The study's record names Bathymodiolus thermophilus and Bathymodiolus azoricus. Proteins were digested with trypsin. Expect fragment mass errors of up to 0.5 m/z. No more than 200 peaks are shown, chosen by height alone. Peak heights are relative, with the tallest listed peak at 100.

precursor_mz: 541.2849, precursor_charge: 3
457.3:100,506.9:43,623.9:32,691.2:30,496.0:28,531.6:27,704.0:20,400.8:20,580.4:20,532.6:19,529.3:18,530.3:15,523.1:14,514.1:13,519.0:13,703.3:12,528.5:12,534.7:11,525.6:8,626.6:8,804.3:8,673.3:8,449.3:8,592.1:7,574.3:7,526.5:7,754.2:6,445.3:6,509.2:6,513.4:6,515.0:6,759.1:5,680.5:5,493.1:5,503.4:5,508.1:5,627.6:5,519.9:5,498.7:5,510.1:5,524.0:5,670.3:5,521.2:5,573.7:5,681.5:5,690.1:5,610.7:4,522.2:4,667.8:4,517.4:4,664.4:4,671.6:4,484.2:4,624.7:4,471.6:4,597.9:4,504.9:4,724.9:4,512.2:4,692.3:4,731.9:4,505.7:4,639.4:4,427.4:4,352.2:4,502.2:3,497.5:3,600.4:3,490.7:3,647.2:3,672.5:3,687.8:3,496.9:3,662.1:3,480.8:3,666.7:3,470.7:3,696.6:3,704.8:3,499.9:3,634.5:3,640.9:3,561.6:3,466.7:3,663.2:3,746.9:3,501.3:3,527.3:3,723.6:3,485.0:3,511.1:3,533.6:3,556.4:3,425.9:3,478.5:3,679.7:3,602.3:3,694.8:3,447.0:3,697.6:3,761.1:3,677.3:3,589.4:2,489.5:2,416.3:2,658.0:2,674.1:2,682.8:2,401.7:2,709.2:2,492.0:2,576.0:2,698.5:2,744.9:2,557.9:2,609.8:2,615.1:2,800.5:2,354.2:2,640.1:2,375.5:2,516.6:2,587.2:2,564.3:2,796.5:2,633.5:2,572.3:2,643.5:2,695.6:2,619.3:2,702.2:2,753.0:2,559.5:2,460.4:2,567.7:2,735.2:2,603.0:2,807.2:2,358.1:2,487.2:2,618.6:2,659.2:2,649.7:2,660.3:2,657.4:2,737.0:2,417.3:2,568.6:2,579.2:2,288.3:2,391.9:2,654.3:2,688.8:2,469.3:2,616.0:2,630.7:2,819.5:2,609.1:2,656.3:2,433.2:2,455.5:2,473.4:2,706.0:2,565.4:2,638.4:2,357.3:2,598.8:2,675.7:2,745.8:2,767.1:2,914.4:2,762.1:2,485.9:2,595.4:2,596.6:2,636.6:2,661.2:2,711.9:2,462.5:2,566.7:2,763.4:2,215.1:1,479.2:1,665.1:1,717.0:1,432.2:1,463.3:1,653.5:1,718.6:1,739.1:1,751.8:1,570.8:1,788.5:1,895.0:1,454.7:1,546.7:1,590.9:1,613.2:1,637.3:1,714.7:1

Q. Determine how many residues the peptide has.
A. Length: 13 residues.

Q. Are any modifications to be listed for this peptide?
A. Nope.

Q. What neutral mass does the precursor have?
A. It is 1620.833 Da, since (m/z − 1.00728) × 3 gives that value.

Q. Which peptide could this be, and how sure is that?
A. {"EFVSFVLPHYIDR": "probable", "EFVSFVLPHYLDR": "unlikely"}
Leucine and isoleucine cannot be told apart here.

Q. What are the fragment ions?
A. y6(2+) at 400.8, y7(2+) at 457.3, y8(2+) at 506.9, y9(2+) at 580.4, y10(2+) at 623.9, y5 at 703.3, y6 at 800.5

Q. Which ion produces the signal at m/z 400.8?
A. m/z 400.8: y6(2+), the last 6 residues (PHYIDR), charge 2+.

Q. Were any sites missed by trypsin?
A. No missed sites.

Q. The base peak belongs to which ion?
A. The m/z 457.3 peak is y7(2+), meaning the last 7 residues (LPHYIDR), charge 2+.

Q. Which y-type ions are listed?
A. y5, y6, y7, y8, y9 and y10.